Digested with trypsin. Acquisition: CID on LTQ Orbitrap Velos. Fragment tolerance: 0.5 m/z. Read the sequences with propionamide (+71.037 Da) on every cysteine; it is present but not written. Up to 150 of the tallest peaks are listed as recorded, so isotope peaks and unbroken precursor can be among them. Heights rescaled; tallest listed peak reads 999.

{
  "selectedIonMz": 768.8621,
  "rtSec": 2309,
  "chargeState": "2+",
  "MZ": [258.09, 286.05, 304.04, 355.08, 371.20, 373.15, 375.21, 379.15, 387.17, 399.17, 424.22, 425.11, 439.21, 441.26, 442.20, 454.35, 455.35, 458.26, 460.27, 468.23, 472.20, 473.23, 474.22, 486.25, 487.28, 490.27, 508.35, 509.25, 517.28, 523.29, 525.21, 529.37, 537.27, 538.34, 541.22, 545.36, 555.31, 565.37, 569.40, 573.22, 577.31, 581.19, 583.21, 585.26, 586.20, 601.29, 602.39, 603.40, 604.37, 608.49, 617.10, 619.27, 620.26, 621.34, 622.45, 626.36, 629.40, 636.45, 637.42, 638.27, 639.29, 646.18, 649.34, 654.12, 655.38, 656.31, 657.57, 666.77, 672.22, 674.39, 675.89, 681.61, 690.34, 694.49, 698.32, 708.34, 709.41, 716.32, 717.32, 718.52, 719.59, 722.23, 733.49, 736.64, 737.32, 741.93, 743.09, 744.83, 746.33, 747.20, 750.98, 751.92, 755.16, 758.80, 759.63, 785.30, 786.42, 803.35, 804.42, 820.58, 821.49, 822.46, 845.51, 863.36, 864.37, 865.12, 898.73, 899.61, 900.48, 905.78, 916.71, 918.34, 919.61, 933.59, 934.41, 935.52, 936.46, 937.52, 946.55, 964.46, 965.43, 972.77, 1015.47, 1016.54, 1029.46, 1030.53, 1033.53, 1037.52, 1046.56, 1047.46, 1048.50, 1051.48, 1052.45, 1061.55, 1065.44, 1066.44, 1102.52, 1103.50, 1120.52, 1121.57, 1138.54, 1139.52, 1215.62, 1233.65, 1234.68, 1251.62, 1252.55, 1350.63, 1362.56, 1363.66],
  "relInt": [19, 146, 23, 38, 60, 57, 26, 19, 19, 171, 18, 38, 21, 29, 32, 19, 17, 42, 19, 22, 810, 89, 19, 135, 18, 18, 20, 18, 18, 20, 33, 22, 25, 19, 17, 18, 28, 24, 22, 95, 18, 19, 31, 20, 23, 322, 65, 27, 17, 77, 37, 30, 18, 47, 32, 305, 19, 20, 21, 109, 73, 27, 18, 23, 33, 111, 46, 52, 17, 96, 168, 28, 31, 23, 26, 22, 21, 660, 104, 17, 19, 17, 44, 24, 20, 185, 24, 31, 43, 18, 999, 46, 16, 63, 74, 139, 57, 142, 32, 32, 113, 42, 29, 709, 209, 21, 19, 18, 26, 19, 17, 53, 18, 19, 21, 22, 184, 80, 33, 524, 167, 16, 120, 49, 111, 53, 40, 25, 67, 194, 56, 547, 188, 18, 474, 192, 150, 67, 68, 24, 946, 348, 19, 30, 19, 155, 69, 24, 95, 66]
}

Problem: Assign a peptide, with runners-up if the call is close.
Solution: GEVISSTFDEPAER (0.99)

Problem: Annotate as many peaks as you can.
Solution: 1138.54 y10, 472.20 y4, 863.36 y7, 716.32 y6, 1051.48 y9, 964.46 y8, 1065.44 b10, 1139.52 y10 iso1, 601.29 y5, 626.36 y11^2+, 864.37 y7 iso1, 1047.46 b10-H2O, 1066.44 b10 iso1, 1052.45 y9 iso1, 936.46 b9, 399.17 b4, 675.89 y12^2+, 965.43 y8 iso1, 1251.62 y11, 286.05 b3, 803.35 b8-H2O, 486.25 b5, 821.49 b8, 656.31 b7-H2O, 717.32 y6 iso1, 674.39 b7, 1362.56 b13, 573.22 b6, 473.23 y4 iso1, 937.52 b9 iso1, 1252.55 y11 iso1, 1120.52 y10-H2O, 1363.66 b13 iso1, 602.39 y5 iso1, 371.20 a4, 1048.50 b10-H2O iso1, 918.34 b9-H2O, 822.46 b8 iso1, 458.26 a5, 1033.53 y9-H2O, 804.42 b8-H2O iso1, 555.31 b6-H2O, 698.32 y6-H2O, 375.21 y3, 1037.52 a10, 1350.63 y12, 468.23 b5-H2O, 487.28 b5 iso1